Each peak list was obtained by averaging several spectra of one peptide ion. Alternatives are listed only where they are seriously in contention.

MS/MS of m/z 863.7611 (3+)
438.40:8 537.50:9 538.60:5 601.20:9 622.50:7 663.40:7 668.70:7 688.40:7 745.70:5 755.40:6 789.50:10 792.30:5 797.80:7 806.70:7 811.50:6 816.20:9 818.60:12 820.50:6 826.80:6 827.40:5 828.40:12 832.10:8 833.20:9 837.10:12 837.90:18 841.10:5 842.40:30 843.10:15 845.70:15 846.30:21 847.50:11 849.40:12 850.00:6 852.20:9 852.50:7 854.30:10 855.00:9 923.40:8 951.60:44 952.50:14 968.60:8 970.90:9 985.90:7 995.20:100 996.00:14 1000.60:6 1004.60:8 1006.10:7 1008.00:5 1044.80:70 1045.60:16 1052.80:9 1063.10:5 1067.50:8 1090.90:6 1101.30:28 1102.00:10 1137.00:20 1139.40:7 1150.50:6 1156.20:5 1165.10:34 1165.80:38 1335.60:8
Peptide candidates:
- M(ox)IGALVSGC(cam)FSDPVSILEQHIGDK [99%]
Mods: oxidation on M1 and carbamidomethylation on C9; Formula: C112H181N29O37S2; Monoisotopic mass: 2588.2615 Da; Bond coverage: 7 of 23; From protein: Post-transcriptional regulator mkt1 (mkt1, Q9UTN2); Location: 380-403; Organism: Schizosaccharomyces pombe; Order taken from the database: M1-G3, G8-C9, F10-D12, P13-K24
Identified fragments: 601.20 = b6; 668.70 = y12 2+; 688.40 = b7; 843.10 = y15 2+; 951.60 = y17 2+; 995.20 = y18 2+; 1044.80 = y19 2+; 1101.30 = y20 2+; 1137.00 = y21 2+; 1335.60 = y12

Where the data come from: The analysed material came from Schizosaccharomyces pombe. These are CID spectra. Fragment m/z values are accurate only to about 0.5.